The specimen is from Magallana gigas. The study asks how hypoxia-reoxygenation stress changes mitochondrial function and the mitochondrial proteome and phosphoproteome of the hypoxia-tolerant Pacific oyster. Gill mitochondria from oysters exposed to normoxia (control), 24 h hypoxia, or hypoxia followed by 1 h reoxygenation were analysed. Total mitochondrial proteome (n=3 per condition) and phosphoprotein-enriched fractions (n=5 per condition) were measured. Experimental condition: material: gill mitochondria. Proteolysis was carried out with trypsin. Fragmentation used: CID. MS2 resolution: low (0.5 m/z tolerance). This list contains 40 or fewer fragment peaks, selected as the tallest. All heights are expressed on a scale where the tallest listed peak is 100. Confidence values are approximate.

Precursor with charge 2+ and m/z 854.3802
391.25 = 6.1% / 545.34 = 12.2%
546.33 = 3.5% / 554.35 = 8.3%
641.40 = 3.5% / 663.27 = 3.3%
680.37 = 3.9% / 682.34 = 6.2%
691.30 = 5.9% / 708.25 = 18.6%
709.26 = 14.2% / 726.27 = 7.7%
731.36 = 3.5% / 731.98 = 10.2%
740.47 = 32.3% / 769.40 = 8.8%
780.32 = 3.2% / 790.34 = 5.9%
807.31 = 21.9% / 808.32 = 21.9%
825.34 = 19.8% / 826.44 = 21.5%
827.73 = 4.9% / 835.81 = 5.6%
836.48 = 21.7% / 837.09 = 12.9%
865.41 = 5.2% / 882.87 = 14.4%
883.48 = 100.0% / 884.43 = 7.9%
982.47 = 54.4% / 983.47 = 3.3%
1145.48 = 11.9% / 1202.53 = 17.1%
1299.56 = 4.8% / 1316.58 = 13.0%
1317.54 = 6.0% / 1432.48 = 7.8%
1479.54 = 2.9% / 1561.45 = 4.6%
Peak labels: {"y3 +DEK": 391.25, "y4 +Y": 554.35, "y5 +Q": 682.34, "y6 +S": 769.40, "y7 +G": 826.44, "y8 +G": 883.48, "y9 +V": 982.47, "y10 +Y": 1145.48, "y11 +G": 1202.53, "y12 +N": 1316.58, "y13 +Y": 1479.54, "y13²⁺": 740.47, "b6": 726.27, "b7 +V": 825.34, "b13": 1432.48, "y13-H2O²⁺": 731.36, "b5-H2O": 545.34, "b6-H2O": 708.25, "b7-H2O": 807.31, "b7-NH3 or y7-H2O": 808.32, "y8+i": 884.43, "y9+i": 983.47}
Peptide matches: {"EVYNGYVGGSQYDEK": "99%"}
Molecular formula: C75H106N18O28
Theoretical neutral mass: 1706.7424 Da
Precursor error: +2.0 ppm
Explained intensity: 75%
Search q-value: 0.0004
Protein match: Chitin-binding type-4 domain-containing protein (A0A8W8LWQ2)
Order not fixed by the main ion series: E1-V2, E14-K15